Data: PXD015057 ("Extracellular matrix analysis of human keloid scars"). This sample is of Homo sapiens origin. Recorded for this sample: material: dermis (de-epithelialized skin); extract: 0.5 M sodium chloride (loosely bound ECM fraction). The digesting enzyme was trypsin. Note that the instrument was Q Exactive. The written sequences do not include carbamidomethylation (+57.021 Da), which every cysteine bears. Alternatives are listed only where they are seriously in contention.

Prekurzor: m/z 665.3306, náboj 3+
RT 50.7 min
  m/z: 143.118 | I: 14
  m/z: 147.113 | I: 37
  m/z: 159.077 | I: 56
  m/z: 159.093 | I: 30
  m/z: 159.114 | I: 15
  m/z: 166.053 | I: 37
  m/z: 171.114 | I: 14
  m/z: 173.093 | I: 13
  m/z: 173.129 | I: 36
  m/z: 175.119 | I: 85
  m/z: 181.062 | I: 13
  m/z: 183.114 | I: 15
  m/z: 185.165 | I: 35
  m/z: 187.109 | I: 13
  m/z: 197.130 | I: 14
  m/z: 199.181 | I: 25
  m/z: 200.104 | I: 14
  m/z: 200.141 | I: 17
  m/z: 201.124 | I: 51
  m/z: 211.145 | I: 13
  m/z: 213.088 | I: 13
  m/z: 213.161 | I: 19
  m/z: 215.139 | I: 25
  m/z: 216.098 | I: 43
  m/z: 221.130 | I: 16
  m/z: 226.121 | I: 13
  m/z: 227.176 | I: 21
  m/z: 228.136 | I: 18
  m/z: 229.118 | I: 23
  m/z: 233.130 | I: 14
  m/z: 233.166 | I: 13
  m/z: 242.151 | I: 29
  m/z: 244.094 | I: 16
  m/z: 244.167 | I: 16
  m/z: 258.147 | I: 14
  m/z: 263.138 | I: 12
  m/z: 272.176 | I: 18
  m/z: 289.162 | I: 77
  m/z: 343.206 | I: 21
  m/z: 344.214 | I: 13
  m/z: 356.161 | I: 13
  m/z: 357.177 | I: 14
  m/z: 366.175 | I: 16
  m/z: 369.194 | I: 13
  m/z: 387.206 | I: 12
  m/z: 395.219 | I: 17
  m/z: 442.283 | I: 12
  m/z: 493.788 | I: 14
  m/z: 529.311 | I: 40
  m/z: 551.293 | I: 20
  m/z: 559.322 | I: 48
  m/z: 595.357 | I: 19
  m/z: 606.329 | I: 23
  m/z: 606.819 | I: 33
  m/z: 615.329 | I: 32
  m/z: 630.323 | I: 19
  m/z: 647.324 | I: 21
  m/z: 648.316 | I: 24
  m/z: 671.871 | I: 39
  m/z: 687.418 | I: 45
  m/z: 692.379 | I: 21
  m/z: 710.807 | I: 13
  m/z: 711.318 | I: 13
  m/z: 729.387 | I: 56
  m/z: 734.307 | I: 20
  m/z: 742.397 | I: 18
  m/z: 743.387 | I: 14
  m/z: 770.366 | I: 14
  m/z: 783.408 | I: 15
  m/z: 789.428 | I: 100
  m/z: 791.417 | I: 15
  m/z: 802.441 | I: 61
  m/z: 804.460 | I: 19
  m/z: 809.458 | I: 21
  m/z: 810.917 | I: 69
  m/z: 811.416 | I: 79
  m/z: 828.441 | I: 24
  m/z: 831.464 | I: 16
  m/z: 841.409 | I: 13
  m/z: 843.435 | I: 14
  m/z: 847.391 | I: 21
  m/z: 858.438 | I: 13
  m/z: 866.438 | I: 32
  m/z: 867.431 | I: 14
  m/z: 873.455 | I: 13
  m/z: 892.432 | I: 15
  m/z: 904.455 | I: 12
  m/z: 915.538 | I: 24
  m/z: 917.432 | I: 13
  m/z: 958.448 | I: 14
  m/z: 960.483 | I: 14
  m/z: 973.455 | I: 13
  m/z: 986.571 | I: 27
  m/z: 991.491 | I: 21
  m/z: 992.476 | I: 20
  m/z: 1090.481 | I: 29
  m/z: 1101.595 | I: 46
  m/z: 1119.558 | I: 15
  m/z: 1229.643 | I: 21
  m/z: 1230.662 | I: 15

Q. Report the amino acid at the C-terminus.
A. Arginine (R).

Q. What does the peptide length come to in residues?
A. The peptide is 18 residues long.

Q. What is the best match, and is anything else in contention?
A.
#1 TGSQYDIQDAIDKGLVDR (0.99)

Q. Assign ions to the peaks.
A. y1 175.119; y14(2+)+i 811.416; y14(2+) 810.917; y7 802.441; b2 159.077; y13(2+) 729.387; y5 559.322; y10 1101.595; y6 687.418; y12(2+) 671.871; y11-17(2+) 606.819; y11(2+) 615.329; y15-17(2+) 866.438; y9 986.571; y8 915.538; y11-18(2+) 606.329; y11 1229.643; internal DIQ 357.177; y9(2+) 493.788; y6(2+) 344.214; b4-18 356.161

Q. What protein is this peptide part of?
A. Desmoplakin (DSP, P15924), residues 2524 to 2541.

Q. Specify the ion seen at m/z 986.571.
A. The annotation at m/z 986.571 is y9, which stands for the last 9 residues (AIDKGLVDR), charge 1+.

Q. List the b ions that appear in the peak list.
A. b2.